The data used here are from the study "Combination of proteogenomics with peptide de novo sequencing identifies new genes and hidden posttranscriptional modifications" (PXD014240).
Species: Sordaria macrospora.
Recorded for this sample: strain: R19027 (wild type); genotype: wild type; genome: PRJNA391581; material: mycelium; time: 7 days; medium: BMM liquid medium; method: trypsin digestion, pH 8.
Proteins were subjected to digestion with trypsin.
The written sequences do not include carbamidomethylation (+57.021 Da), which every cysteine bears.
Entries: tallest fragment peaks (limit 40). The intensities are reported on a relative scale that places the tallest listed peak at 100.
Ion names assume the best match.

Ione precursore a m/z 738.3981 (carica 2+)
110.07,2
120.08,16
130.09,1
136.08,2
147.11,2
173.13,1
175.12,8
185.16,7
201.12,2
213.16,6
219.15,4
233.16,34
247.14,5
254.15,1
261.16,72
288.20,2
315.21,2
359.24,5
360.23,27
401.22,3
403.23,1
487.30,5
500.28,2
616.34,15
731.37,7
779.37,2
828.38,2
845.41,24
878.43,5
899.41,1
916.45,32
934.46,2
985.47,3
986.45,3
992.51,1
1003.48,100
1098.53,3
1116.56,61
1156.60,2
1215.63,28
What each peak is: [(120.08, "imm(F)"), (173.13, "int LS-CO"), (175.12, "y1"), (185.16, "int VL-CO"), (201.12, "int LS"), (213.16, "int VL"), (219.15, "int FV-CO"), (233.16, "a2"), (247.14, "int FV"), (261.16, "b2"), (288.20, "y2"), (359.24, "y3"), (360.23, "b3"), (487.30, "y4"), (616.34, "y5"), (731.37, "y6"), (828.38, "y7-NH3"), (845.41, "y7"), (916.45, "y8"), (985.47, "y9-H2O"), (986.45, "y9-NH3"), (1003.48, "y9"), (1116.56, "y10"), (1215.63, "y11")]
Best candidate: LFVLSANDEQALR
Reliability: 99%
Calculated mass: 1474.7780 Da; Precursor error: +2.5 ppm; Share of listed intensity explained: 93%; Backbone bonds with an ion: 11 of 12; Organism: Sordaria macrospora; Stretches of unproven order: L1-F2